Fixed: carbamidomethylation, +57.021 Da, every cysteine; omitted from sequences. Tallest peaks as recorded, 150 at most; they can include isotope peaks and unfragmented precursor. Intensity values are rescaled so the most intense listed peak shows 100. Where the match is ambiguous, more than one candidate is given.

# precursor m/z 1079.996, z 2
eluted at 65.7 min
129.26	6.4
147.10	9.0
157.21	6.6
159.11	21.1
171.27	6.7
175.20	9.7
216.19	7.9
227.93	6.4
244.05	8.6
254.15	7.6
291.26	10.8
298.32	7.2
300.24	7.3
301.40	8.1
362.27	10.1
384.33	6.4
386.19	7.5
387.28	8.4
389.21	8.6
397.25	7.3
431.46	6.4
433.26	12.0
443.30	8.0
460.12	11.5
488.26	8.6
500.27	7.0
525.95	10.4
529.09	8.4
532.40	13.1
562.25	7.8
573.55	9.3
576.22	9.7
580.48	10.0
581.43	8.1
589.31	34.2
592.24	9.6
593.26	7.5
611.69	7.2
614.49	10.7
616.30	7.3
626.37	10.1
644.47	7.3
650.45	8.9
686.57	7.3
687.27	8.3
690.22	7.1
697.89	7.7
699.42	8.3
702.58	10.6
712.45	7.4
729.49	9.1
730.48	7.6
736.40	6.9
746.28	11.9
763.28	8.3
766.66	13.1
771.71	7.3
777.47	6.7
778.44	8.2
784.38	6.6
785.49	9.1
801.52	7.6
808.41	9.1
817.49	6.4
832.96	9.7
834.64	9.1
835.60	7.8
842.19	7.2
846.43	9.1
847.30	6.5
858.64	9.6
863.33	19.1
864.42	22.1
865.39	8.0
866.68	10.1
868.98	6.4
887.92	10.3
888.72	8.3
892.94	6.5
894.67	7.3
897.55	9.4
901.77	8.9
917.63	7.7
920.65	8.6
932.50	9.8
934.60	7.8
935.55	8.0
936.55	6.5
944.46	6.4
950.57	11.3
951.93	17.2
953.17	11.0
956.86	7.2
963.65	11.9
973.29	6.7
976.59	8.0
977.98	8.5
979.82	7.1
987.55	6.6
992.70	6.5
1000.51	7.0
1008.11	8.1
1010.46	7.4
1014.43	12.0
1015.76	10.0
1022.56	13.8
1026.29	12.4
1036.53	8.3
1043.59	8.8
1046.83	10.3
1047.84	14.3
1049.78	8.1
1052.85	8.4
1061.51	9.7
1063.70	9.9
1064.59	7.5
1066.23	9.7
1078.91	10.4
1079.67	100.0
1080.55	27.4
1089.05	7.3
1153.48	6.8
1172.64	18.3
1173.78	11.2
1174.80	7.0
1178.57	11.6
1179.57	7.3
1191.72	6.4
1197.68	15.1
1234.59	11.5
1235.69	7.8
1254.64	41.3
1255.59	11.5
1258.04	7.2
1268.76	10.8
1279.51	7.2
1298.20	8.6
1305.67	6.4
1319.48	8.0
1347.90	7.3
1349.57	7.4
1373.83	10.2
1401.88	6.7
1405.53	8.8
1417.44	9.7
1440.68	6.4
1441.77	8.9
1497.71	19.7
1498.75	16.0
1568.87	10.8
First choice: LDCTTAGWGSCTFIGVAAGSK (0.99)
Formula: C92H143N25O31S2
Bond coverage: 14 of 20
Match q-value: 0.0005
Source protein: All-trans-retinol dehydrogenase [NAD(+)] ADH4 (ADH4, P08319)
Location: 285-305
Specificity: one end was not made by the enzyme
Fragment assignments:
m/z 147.10: y1+ +K
m/z 291.26: y3+ +GS
m/z 362.27: y4+ +A
m/z 433.26: y5+ +A
m/z 532.40: y6+ +V
m/z 589.31: y7+ +G
m/z 702.58: y8+ +I
m/z 950.57: y10+ +TF
m/z 1197.68: y12+ +SC
m/z 1254.64: y13+ +G
m/z 1440.68: y14+ +W
m/z 1497.71: y15+ +G
m/z 1568.87: y16+ +A
m/z 389.21: b3+ +LDC
m/z 216.19: y2-H2O+
m/z 932.50: y10-H2O+
m/z 944.46: b9-H2O+
m/z 159.11: imm W
m/z 1255.59: y13+ isotope
m/z 1498.75: y15+ isotope

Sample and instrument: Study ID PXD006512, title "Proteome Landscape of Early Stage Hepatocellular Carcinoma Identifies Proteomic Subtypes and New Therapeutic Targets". The sample analysed here came from Homo sapiens. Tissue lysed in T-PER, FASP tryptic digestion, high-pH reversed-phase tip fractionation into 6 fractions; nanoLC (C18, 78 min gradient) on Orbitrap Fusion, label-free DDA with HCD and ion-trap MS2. The sample was digested using trypsin. Instrument: Orbitrap Fusion; fragmentation: HCD. Expect fragment mass errors of up to 0.5 m/z.